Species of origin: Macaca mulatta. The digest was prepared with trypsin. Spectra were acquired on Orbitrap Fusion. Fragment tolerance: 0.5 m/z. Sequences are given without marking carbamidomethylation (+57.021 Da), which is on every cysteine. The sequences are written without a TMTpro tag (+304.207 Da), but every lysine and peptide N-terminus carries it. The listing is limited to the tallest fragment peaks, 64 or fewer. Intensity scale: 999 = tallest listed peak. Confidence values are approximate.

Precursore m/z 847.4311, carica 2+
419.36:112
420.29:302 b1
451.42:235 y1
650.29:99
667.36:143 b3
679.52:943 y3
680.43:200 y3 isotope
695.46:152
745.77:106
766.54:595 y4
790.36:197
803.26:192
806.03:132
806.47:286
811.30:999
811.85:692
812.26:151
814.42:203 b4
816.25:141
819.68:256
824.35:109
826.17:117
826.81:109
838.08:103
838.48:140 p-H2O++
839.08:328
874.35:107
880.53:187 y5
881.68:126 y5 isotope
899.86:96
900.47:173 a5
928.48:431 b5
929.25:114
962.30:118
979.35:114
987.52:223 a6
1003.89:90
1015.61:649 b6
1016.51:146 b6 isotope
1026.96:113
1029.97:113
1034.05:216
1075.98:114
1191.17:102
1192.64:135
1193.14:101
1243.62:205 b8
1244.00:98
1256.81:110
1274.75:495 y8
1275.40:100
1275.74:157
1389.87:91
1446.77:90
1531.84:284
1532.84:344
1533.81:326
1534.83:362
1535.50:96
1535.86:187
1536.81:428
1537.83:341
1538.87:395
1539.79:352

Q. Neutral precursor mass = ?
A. 1692.848 Da; that is (m/z − 1.00728) times 2.

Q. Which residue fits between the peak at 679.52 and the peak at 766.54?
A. A residue mass of 87.03, that of serine (S), matches the observed gap of 87.02.

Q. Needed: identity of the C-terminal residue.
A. Lysine, symbol K.

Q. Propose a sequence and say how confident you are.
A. DSCFNSPMK [99%]